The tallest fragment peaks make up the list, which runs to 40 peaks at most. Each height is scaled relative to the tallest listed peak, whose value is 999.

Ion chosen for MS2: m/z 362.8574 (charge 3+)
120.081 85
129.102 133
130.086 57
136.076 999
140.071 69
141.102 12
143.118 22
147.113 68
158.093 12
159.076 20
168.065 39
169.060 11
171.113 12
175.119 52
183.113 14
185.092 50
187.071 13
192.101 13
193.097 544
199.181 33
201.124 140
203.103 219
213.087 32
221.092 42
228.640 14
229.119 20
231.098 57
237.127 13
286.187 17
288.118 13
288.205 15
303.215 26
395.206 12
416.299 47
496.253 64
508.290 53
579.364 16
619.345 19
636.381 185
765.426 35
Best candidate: GYTEGYLRK
How sure: 99%
Modifications: none | Chemical formula: C49H75N13O15 | Share of listed intensity explained: 77% | Backbone bonds with an ion: 7 of 8 | Order not shown by the fragments: G1-Y2
Identified fragments:
ion	m/z
y1+	147.11
y2+	303.22
y3+	416.30
y4+	579.36
y5+	636.38
y6+	765.43
b2+	221.09
y1-H2O+	129.10
y1-NH3+	130.09
y2-NH3+	286.19
a2+	193.10
int. EG-CO	159.08
int. EG-H2O	169.06
int. EG	187.07
int. TE-CO	203.10
int. TE-H2O	213.09
int. TE	231.10
int. TEG	288.12
Y immonium	136.08

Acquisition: The enzyme used for digestion was trypsin. MS/MS on Q Exactive HF, fragmentation by HCD.